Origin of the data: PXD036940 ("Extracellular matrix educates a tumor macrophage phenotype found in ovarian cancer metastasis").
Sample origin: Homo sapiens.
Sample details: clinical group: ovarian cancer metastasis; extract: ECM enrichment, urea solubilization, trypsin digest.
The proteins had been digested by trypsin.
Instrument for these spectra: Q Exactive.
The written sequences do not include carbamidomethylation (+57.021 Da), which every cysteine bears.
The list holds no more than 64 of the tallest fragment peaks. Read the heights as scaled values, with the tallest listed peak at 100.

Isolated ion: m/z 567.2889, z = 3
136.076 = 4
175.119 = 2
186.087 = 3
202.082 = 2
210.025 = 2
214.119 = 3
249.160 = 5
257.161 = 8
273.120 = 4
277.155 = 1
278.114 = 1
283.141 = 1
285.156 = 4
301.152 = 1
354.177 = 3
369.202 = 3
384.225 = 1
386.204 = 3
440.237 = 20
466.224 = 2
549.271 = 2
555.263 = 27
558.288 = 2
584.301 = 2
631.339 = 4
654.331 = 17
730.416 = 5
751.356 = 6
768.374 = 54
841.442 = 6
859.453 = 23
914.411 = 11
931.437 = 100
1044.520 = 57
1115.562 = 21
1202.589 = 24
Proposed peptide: AGGVVNSALYNVDAGHR
Estimated confidence: high
Next best: none close
Modified residues: none
Formula: C72H114N24O24
Calculated mass: 1698.8438 Da
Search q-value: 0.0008
Source protein: Prohibitin 1 (PHB1, P35232)
Termini: one end was not made by the enzyme
Residues the ladder does not order: A1-G3, G15-H16
Explained peaks:
ion	m/z
y1	175.119
y3	369.202
y4	440.237
y5	555.263
y6	654.331
y7	768.374
y8	931.437
y8^2+	466.224
y9	1044.520
y10	1115.562
y10^2+	558.288
y11	1202.589
b3	186.087
b4	285.156
b5	384.225
y7-NH3	751.356
y8-NH3	914.411
a4	257.161
int(NS)	202.082
int(VN)	214.119
int(LY-CO)	249.160
int(NSA)	273.120
int(LY)	277.155
int(YN)	278.114
int(VNS-H2O)	283.141
int(VNS)	301.152
int(NSAL)	386.204
immonium Y	136.076